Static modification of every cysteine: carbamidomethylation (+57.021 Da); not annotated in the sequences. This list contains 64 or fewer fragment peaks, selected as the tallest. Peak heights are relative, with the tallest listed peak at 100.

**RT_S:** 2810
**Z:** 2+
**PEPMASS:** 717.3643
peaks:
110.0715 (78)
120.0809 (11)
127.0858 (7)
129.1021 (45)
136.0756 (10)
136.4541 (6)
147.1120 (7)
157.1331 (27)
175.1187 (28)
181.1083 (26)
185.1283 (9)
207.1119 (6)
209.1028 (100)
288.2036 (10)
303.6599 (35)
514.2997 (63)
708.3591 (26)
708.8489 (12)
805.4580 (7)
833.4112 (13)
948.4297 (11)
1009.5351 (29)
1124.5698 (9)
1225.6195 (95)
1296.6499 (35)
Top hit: HATDGFFAAVLER - 0.99
Chemical formula: C65H96N18O19; Mass error: +2.9 ppm; Order taken from the database: G5-F6, F7-E12
Explained peaks: 175.1187: y1; 805.4580: y7; 1009.5351: y9; 1124.5698: y10; 1225.6195: y11; 1296.6499: y12; 209.1028: b2; 181.1083: a2; 708.3591: p-H2O^2; 708.8489: p-NH3^2; 110.0715: immonium H; 120.0809: immonium F

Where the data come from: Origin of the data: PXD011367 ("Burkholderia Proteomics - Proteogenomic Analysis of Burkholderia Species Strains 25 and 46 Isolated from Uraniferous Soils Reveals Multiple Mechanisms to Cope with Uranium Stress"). The sample was obtained from Burkholderia sp. H5.7(2011). Two Burkholderia strains isolated from uranium-contaminated soil were grown in microcosms with or without uranyl nitrate to study how they cope with uranium stress. Cell proteomes from treated and untreated cultures at day 1, the time of maximum uranium depletion, were compared by label-free shotgun proteomics alongside genome sequencing. Digestion of the proteins employed trypsin. Acquired on Q Exactive.